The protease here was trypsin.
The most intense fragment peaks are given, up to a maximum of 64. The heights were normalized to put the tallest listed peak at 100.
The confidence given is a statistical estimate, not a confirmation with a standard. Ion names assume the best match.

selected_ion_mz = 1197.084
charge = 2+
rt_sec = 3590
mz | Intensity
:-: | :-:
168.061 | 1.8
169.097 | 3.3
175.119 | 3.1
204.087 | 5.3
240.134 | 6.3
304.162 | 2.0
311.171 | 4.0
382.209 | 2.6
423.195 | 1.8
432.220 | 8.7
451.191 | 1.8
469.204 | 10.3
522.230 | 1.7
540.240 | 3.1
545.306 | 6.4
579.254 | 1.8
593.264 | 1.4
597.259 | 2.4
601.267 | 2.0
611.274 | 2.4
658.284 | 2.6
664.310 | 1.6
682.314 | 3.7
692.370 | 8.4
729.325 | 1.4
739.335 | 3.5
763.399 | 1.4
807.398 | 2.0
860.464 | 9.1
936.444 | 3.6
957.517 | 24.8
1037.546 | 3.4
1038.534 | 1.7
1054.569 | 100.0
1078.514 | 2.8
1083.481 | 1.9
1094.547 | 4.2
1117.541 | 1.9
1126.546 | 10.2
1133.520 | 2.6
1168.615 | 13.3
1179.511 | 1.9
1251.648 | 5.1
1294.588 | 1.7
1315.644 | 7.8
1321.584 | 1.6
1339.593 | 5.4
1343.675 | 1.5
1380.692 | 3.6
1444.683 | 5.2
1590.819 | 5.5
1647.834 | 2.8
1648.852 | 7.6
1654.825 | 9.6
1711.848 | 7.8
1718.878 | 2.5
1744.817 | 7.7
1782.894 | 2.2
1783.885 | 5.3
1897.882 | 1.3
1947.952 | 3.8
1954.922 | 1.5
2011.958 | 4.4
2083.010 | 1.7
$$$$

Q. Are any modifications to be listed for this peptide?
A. Yes, as follows: oxidation on M14.

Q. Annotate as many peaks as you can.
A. {"175.119": "y1 +R", "304.162": "y2 +E", "432.220": "y3 +Q", "545.306": "y4 +I", "692.370": "y5 +F", "860.464": "y7 +PA", "957.517": "y8 +P", "1054.569": "y9 +P", "1168.615": "y10 +N", "1315.644": "y11 +M[+15.9949]", "1444.683": "y12 +E", "1654.825": "y14 +PL", "1711.848": "y15 +G", "1782.894": "y16 +A", "1954.922": "y18 +GD", "2011.958": "y19 +G", "2083.010": "y20 +A", "240.134": "b3 +AAP", "311.171": "b4 +A", "382.209": "b5 +A", "611.274": "b8 +GGD", "682.314": "b9 +A", "739.335": "b10 +G", "1078.514": "b13 +PLE", "1339.593": "b15 +M[+15.9949]N", "1037.546": "y9-NH3", "1251.648": "y11-CH4SO", "1380.692": "y12-CH4SO", "1590.819": "y14-CH4SO", "1718.878": "y16-CH4SO", "1947.952": "y19-CH4SO", "1117.541": "y22-NH3++", "593.264": "b8-H2O", "664.310": "b9-H2O", "1321.584": "b15-H2O", "169.097": "int(AP)", "469.204": "int(PAAGGD)", "601.267": "int(PLEM[+15.9949]N)"}

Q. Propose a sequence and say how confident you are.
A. AAPAAGGDAGPLEM[+15.9949]NPPPAFIQER (prob. 0.99)

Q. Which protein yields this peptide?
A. threonine--tRNA ligase (SMACR_03505, A0A8S8ZFC1), residues 33 to 56.